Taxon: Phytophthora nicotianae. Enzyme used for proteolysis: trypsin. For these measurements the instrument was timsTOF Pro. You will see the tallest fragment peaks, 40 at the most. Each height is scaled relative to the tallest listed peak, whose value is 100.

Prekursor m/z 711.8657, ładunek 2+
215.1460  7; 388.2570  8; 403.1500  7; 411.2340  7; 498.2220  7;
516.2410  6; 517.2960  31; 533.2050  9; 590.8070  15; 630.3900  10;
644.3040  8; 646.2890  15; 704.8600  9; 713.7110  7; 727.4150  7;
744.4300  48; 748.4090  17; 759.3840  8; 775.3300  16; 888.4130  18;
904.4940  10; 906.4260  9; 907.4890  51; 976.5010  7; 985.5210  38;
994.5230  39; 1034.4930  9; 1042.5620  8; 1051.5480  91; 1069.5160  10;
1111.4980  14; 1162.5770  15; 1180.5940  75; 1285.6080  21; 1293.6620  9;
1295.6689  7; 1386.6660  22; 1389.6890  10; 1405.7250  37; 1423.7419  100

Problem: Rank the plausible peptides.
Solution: EIEGSYNLELQK
Estimated probability: 0.99
Not ruled out: none

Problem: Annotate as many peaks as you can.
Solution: y3 = 388.2570 | y4 = 517.2960 | y5 = 630.3900 | y6 = 744.4300 | y7 = 907.4890 | y8 = 994.5230 | y9 = 1051.5480 | y10 = 1180.5940 | y10++ = 590.8070 | y11 = 1293.6620 | b5 = 516.2410 | b8 = 906.4260 | y6-NH3 = 727.4150 | y8-H2O = 976.5010 | y10-H2O = 1162.5770 | b5-H2O = 498.2220 | b7-H2O = 775.3300 | b8-H2O = 888.4130

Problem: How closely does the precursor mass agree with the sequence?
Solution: The mass error is +9.1 ppm, as the calculated m/z is 711.8592.

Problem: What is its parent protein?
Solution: ATP synthase subunit b (AM587_10010701, A0A0W8AZE8), residues 189 to 200; number of other genes with the same peptide: 2.